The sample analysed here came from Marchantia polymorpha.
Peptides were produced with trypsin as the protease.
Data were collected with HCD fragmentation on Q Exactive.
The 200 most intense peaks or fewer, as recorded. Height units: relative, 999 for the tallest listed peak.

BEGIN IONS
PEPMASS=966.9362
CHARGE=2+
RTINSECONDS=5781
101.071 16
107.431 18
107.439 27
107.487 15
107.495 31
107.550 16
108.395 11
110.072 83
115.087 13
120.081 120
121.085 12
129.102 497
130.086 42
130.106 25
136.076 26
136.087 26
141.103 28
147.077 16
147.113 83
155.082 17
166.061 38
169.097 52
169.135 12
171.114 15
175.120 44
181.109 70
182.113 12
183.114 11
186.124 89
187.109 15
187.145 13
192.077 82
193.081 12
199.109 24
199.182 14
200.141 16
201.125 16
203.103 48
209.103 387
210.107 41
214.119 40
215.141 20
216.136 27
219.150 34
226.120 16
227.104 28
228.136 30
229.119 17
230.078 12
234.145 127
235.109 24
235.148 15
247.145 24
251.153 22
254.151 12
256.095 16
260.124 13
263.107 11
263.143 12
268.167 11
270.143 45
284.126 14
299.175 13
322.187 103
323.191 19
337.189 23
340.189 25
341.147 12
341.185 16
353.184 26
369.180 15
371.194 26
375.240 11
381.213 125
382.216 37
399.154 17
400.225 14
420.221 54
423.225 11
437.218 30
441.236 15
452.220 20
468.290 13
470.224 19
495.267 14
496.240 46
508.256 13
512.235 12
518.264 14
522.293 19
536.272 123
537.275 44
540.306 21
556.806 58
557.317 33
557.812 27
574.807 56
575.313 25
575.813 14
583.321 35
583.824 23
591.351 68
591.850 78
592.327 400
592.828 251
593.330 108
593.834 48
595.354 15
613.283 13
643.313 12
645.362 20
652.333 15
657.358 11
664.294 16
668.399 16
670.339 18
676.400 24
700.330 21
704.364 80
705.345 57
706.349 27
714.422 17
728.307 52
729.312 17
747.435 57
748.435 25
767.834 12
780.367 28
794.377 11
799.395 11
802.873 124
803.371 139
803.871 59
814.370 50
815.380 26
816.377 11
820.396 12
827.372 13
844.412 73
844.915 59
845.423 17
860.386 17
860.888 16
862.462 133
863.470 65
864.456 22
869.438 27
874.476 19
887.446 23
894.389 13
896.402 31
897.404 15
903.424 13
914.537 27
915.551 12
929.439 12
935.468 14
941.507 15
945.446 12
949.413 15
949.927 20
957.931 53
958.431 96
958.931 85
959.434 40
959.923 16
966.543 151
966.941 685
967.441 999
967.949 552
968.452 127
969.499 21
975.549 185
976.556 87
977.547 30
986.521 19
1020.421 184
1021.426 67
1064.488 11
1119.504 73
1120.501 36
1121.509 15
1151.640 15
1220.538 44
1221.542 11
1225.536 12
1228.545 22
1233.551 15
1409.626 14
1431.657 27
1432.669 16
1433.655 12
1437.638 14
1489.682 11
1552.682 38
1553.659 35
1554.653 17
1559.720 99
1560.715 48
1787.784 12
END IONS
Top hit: NVDGYRPTTDNGFDFSK 99%
Molecular formula: C84H121N23O30; Backbone bonds with an ion: 11 of 16; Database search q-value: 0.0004; Neutral mass: 1931.858 Da
Fragment ions: 147.113 [y1 +K], 234.145 [y2 +S], 381.213 [y3 +F], 496.240 [y4 +D], 643.313 [y5 +F], 700.330 [y6 +G], 814.370 [y7 +N], 1228.545 [y11], 802.873 [y14++ +GYR], 860.386 [y15++ +D], 214.119 [b2 +NV], 903.424 [b8], 452.220 [b8++], 1119.504 [b10 +TD], 1233.551 [b11 +N], 1437.638 [b13 +GF], 1552.682 [b14 +D], 129.102 [y1-H2O], 130.086 [y1-NH3], 216.136 [y2-H2O], 767.834 [b14-H2O++], 186.124 [a2], 957.931 [precursor-H2O++], 958.431 [precursor-NH3++], 966.941 [precursor++], 120.081 [imm F], 136.076 [imm Y], 121.085 [imm F iso1], 130.106 [y1-H2O iso1], 235.148 [y2 iso1], 382.216 [y3 iso1], 803.371 [y14++ iso1], 803.871 [y14++ iso2], 815.380 [y7 iso1], 816.377 [y7 iso2], 860.888 [y15++ iso1], 958.931 [precursor-NH3++ iso1], 959.434 [precursor-NH3++ iso2], 967.441 [precursor++ iso1], 967.949 [precursor++ iso2], 968.452 [precursor++ iso3], 1120.501 [b10 iso1], 1121.509 [b10 iso2]
Likely interfering peptide: FVKPEITVPGSDEDTGSR, charge 2, m/z 967.48; its peaks: 175.120 [y1], 247.145 [b2], 375.240 [b3], 420.221 [y4], 664.294 [y6], 714.422 [b6], 914.537 [b8], 1020.421 [y10], 1220.538 [y12], 1559.720 [y15]